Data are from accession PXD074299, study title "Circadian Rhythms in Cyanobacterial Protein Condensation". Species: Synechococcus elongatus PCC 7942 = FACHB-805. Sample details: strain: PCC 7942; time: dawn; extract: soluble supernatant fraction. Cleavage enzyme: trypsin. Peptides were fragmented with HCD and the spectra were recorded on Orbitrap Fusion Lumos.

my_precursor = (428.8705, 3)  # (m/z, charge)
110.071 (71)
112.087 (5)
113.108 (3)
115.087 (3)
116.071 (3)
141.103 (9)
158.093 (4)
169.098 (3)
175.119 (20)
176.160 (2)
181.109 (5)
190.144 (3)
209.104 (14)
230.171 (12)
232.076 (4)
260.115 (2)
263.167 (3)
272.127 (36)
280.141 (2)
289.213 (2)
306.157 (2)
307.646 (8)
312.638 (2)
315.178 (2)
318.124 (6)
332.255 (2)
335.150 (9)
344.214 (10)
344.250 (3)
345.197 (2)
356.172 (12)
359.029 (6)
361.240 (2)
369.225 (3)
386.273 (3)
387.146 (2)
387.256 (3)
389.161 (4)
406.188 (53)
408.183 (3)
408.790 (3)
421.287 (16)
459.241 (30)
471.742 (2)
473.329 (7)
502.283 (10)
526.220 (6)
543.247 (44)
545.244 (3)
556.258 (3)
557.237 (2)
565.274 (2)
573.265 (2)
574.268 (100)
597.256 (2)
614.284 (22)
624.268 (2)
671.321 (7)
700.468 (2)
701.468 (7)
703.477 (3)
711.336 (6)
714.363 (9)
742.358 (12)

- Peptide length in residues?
  Peptide length = 9 residues.

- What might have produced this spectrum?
  [+229.1629]-NDDPAHAC[+57.0215]R
How sure: 99%

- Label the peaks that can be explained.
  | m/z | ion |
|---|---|
| 110.07 | Imm-H |
| 112.09 | Imm-R-NH3 |
| 141.10 | internal PA-CO |
| 158.09 | y1-NH3 |
| 169.10 | internal PA |
| 175.12 | y1 |
| 181.11 | internal AH-CO |
| 209.10 | internal AH |
| 230.17 | cleaved tag |
| 232.08 | internal AC[+57.0215] |
| 272.13 | y4 2+ |
| 280.14 | internal AHA |
| 306.16 | internal PAH |
| 307.65 | y5 2+ |
| 318.12 | y2-NH3 |
| 335.15 | y2 |
| 344.21 | b1 |
| 356.17 | y6 2+ |
| 389.16 | y3-NH3 |
| 406.19 | y3 |
| 459.24 | b2 |
| 526.22 | y4-NH3 |
| 543.25 | y4 |
| 556.26 | b3-H2O |
| 557.24 | b3-NH3 |
| 574.27 | b3 |
| 597.26 | y5-NH3 |
| 614.28 | y5 |
| 671.32 | b4 |
| 711.34 | y6 |
| 714.36 | a5 |
| 742.36 | b5 |